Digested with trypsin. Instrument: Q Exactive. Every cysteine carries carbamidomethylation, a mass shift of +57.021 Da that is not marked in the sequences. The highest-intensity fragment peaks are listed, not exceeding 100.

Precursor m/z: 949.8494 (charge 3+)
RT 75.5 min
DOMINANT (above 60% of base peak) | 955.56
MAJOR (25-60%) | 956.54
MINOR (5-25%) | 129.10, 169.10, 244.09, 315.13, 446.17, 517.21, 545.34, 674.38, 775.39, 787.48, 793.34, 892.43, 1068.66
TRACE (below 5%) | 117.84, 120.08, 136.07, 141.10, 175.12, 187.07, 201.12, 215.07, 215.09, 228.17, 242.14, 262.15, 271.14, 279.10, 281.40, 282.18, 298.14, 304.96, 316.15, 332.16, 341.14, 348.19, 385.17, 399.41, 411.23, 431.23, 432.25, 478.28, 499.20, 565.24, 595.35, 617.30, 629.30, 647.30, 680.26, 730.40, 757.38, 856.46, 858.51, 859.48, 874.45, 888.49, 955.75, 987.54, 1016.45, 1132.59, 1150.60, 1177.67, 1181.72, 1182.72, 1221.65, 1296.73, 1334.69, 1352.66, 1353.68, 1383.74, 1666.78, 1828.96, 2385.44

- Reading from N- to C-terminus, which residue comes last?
  R (arginine).

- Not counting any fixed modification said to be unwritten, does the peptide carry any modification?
  No, none to report.

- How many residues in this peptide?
  27 residues.

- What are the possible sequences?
  DAGAMAYLVKPFSISDLIPAIELAVSR (99%)

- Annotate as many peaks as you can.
  175.12 y1, 262.15 y2, 432.25 y4, 545.34 y5, 674.38 y6, 787.48 y7, 858.51 y8, 955.56 y9, 478.28 y9++, 1068.66 y10, 1181.72 y11, 187.07 b2, 244.09 b3, 315.13 b4, 446.17 b5, 517.21 b6, 680.26 b7, 793.34 b8, 892.43 b9, 1666.78 b16, 499.20 b6-H2O, 141.10 int(PA-CO), 169.10 int(PA), 201.12 int(SI), 228.17 int(VK), 282.18 int(IPA), 298.14 int(ISD-H2O), 316.15 int(ISD), 332.16 int(PFS), 348.19 int(AYL), 595.35 int(PAIELA), 647.30 int(PFSISD), 120.08 Imm-F, 136.07 Imm-Y, 1182.72 y11 iso1

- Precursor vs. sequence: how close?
  Since the calculated m/z is 949.8490, the error works out to +0.4 ppm.

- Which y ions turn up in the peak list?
  y1, y2, y4, y5, y6, y7, y8, y9, y10 and y11.